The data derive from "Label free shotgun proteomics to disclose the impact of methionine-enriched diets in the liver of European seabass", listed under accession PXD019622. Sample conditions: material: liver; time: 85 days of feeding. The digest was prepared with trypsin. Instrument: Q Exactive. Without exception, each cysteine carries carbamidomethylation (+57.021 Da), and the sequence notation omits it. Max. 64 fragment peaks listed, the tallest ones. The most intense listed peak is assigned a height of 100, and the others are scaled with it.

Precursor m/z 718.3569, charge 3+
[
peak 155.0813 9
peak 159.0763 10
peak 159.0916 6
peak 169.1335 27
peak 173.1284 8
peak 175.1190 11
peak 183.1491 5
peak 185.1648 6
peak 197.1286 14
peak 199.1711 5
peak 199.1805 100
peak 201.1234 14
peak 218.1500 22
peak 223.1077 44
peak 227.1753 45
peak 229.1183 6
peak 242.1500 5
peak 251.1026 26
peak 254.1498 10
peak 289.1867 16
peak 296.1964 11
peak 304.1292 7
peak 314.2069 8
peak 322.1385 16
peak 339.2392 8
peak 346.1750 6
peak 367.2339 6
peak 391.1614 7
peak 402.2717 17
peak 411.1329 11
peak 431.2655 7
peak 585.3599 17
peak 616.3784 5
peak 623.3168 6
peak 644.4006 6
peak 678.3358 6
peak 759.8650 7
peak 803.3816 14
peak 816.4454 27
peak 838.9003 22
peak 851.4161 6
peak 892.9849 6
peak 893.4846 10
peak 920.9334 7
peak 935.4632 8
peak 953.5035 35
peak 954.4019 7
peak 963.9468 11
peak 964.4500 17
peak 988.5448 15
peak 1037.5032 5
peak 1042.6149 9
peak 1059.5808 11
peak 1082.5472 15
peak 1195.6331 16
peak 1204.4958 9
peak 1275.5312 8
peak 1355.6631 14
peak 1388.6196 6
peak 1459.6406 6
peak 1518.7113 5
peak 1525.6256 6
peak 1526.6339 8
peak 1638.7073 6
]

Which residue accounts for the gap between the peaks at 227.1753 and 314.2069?
Spacing 87.0316 -> serine (S), residue mass 87.0320.

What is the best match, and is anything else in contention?
LLSYASYCLEHGDLELAAK [confident, 99%]

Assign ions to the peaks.
159.0763: internal-AS, 199.1805: a2+, 201.1234: y2-NH3+, 218.1500: y2+, 223.1077: internal-SY-CO, 227.1753: b2+, 229.1183: internal-DL, 251.1026: internal-SY, 289.1867: y3+, 296.1964: b3-H2O+, 304.1292: internal-SYA-H2O, 314.2069: b3+, 322.1385: internal-SYA, 402.2717: y4+, 411.1329: internal-SYC, 644.4006: y6+, 678.3358: y12++, 759.8650: y13++, 803.3816: y14++, 816.4454: y8+, 838.9003: y15++, 953.5035: y9+, 963.9468: y17++, 964.4500: y17++ M+1, 1082.5472: y10+, 1195.6331: y11+, 1355.6631: y12+, 1518.7113: y13+